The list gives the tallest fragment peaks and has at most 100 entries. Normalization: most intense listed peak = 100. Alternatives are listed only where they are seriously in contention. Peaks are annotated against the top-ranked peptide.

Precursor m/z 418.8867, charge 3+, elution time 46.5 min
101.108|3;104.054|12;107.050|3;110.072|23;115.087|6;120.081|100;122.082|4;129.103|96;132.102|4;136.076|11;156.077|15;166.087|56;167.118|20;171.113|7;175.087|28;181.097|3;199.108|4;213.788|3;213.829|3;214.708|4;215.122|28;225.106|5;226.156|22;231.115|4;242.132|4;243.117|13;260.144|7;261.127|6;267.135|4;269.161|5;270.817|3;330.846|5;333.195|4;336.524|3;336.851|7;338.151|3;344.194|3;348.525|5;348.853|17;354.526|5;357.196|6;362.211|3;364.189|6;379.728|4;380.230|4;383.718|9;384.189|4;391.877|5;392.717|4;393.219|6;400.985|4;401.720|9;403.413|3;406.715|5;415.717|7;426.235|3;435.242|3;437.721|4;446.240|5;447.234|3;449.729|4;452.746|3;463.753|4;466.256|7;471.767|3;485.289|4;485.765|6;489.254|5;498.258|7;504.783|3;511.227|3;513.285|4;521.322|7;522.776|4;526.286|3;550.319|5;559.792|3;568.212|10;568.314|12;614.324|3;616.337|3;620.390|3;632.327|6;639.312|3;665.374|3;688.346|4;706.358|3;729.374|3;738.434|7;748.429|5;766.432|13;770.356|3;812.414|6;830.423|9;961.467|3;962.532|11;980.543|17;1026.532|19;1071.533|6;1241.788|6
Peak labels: 166.087 [y(1)], 267.135 [y(2)], 364.189 [y(3)], 511.227 [y(4)], 639.312 [y(5)], 770.356 [y(6)], 449.729 [y(7) 2+], 498.258 [y(8) 2+], 260.144 [b(2)], 357.196 [b(3)], 485.289 [b(4)], 616.337 [b(5)], 446.240 [b(7) 2+], 706.358 [y(6)-CH4SO], 466.256 [y(8)-CH4SO 2+], 489.254 [y(8)-H2O 2+], 242.132 [b(2)-H2O], 243.117 [b(2)-NH3], 437.721 [b(7)-NH3 2+], 485.765 [b(8)-H2O 2+], 1071.533 [b(9)-H2O], 101.108 [a(1)], 632.327 [internal PKMKM(ox)], 104.054 [immonium M], 120.081 [immonium F]
Leading candidate: KMPKMKM(ox)PTF (favoured); else KMPKM(ox)KMPTF (outside chance)
Localization is not certain.
Protein: Neuroblast differentiation-associated protein AHNAK (AHNAK, Q09666); Neutral mass: 1253.638 Da

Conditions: Organism of origin: Homo sapiens. The sample: extract: MHC class I immunoprecipitated peptides. The spectra come from peptides that were not subjected to protease digestion. Source instrument: orbitrap.